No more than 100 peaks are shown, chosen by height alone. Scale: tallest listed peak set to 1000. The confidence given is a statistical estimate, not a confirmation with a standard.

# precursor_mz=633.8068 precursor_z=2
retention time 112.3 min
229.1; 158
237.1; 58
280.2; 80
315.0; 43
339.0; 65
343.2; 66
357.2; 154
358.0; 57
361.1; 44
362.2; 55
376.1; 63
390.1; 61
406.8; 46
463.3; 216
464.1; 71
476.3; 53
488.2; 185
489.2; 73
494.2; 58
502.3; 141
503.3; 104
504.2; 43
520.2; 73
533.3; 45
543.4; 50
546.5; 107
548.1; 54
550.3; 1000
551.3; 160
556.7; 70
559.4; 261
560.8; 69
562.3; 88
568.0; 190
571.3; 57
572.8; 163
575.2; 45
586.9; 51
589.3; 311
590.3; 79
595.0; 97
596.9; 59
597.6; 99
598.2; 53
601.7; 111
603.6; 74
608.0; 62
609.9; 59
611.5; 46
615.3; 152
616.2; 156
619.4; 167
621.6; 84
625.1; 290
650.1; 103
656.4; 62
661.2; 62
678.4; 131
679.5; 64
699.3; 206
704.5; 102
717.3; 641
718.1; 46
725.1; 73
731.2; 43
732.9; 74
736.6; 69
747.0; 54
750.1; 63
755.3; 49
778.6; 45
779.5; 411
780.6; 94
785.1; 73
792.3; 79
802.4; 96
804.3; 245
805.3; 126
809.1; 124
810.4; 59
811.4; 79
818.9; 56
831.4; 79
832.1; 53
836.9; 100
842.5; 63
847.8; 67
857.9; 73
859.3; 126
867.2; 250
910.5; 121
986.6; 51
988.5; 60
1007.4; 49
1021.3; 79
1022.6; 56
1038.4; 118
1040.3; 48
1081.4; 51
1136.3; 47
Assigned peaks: y4 = 463.3, y5 = 550.3, y6 = 678.4, y7 = 779.5, y8 = 910.5, y9 = 1038.4, b2 = 229.1, b3 = 357.2, b4 = 488.2, b5 = 589.3, b6 = 717.3, b7 = 804.3, b9 = 988.5, b5-H2O = 571.3, b6-H2O = 699.3, y4 iso1 = 464.1, b4 iso1 = 489.2, y5 iso1 = 551.3, b5 iso1 = 590.3, y6 iso1 = 679.5, y7 iso1 = 780.6, b7 iso1 = 805.3
Candidates:
#1 DIQMTQSPSFL [99%]
Modifications: none
Molecular formula: C55H87N13O19S
Monoisotopic mass: 1265.5962 Da
Mass error: +2.3 ppm
Intensity explained: 42%
Bond coverage: 7 of 10
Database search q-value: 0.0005
From protein: Probable non-functional immunoglobulin kappa variable 1D-42 (IGKV1D-42, A0A075B6H8)
Residues: 23-33
Protein's organism: Homo sapiens
Measured neutral mass: 1265.599 Da
Order not shown by the fragments: D1-I2, P8-S9, F10-L11

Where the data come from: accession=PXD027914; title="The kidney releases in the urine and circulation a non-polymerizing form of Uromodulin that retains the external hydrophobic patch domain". Origin (species): Homo sapiens. Experimental condition: method: Orbitrap Fusion Lumos, chymotrypsin digest, CID. Enzymatic digestion was performed using chymotrypsin. The data were collected using CID fragmentation. MS2 resolution: low (0.5 m/z tolerance).